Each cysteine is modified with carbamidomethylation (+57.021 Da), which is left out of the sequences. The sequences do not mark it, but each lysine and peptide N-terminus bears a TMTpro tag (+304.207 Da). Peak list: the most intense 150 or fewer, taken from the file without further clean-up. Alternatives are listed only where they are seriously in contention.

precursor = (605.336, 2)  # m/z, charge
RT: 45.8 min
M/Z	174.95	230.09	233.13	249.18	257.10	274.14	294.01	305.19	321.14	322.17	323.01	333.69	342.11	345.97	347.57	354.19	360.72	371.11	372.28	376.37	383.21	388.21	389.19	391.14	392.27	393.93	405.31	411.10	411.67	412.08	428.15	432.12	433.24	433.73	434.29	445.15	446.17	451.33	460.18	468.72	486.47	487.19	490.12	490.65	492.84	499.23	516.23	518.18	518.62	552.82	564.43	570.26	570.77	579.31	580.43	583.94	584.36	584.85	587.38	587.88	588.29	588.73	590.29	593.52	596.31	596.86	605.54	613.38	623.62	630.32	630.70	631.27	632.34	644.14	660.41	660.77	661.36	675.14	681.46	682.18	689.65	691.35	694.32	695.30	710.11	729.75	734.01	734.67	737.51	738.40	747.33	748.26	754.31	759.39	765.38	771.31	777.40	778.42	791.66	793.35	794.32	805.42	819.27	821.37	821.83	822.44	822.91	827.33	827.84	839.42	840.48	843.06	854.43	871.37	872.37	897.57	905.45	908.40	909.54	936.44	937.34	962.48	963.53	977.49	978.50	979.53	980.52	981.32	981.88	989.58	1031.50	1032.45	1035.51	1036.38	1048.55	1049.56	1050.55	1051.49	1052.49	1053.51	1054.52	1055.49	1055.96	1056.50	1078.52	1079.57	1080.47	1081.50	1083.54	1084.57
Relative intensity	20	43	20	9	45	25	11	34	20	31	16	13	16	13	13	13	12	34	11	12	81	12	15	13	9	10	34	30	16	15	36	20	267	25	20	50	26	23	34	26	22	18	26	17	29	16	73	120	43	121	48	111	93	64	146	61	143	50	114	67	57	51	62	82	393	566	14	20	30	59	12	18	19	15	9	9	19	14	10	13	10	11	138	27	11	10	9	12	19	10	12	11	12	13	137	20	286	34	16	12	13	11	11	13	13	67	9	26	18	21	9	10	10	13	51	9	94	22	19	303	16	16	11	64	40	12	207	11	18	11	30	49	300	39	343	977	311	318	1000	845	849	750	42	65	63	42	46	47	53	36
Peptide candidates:
#1 QFNAGNVR | 0.99
Modified residues: only the fixed ones; Molecular formula: C46[13C]7H85N15[15N]2O15; Calculated mass: 1208.6587 Da; Backbone bonds with an ion: 7 of 7; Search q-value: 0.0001; Protein: Roadblock/LAMTOR2 domain-containing protein (KY5_0534c, A0A291Q1T4); Protein positions: 65-72; Protein's organism: Streptomyces formicae; Precursor neutral mass: 1208.657 Da; Order not shown by the fragments: none
Identified fragments:
| m/z | ion |
|---|---|
| 257.10 | y2-NH3 |
| 274.14 | y2 |
| 405.31 | a1 |
| 428.15 | y4-NH3 |
| 433.24 | b1 |
| 445.15 | y4 |
| 516.23 | y5 |
| 580.43 | b2 |
| 596.31 | parent-H2O++ |
| 630.32 | y6 |
| 694.32 | b3 |
| 695.30 | b3 isotope |
| 765.38 | b4 |
| 777.40 | y7 |
| 778.42 | y7 isotope |
| 822.44 | b5 |
| 936.44 | b6 |
| 937.34 | b6 isotope |
| 1035.51 | b7 |
| 1036.38 | b7 isotope |

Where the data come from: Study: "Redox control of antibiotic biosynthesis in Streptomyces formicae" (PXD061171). The sample was sourced from Streptomyces formicae. Recorded for this sample: material: whole-cell biomass; medium: SFM agar; time: 5 days growth. The protease here was trypsin. The instrument in this experiment was Orbitrap Eclipse; ions were fragmented by CID. Fragments were measured at unit resolution, so match them within 0.5 m/z.